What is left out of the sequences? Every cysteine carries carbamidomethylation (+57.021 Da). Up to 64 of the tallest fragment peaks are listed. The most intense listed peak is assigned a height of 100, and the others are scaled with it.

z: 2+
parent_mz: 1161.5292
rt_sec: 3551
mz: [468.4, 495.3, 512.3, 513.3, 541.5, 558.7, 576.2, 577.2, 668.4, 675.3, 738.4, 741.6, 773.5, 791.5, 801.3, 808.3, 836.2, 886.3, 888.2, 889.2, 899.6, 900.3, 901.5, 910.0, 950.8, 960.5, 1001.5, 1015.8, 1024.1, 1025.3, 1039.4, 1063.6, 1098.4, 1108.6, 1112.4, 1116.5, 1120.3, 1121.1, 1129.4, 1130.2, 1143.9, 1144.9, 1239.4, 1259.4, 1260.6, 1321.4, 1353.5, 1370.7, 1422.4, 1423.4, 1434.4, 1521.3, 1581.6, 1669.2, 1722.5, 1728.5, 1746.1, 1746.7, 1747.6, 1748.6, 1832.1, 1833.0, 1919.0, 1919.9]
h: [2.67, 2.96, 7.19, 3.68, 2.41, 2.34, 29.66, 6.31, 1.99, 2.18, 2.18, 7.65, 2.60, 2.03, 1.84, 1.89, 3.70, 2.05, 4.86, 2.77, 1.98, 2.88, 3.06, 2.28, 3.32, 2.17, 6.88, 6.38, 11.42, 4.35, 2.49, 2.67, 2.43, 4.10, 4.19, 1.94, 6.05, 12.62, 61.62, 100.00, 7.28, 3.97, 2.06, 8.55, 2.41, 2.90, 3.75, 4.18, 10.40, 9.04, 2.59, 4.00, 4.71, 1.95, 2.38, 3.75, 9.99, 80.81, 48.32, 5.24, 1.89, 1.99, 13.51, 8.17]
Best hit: M(ox)QKGDPQVYEELFSYSCPK [99%]
PTMs: oxidation on M1 | Calculated mass: 2321.0344 Da | Matched intensity: 61% | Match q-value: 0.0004 | Protein's organism: Homo sapiens | Measured neutral mass: 2321.044 Da
Matched peaks:
888.2 → y7
1001.5 → y8
1130.2 → y9
1259.4 → y10
1422.4 → y11
1746.7 → y14
1024.1 → y17 2+
576.2 → b5
801.3 → b7
900.3 → b8
1321.4 → b11
1434.4 → b12
1581.6 → b13
1112.4 → y9-H2O
1728.5 → y14-H2O
1919.0 → y16 or b16
577.2 → b5 M+1
889.2 → y7 M+1
1423.4 → y11 M+1
1747.6 → y14 M+1

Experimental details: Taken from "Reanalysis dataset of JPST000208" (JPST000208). Taxonomy: Homo sapiens. SILAC-labelled cell lysates (SW480 light, SW620 heavy) mixed, digested, separated by strong cation exchange fractionation followed by reversed-phase nanoLC-MS/MS with CID on an LTQ Orbitrap Velos. Experimental condition: material: cultured cells; health: colorectal cancer; mixed cell lines: SW480 (non-metastatic) and SW620 (metastatic). Cleavage enzyme: trypsin. Which instrument? LTQ Orbitrap Velos. Fragment m/z values are accurate only to about 0.5.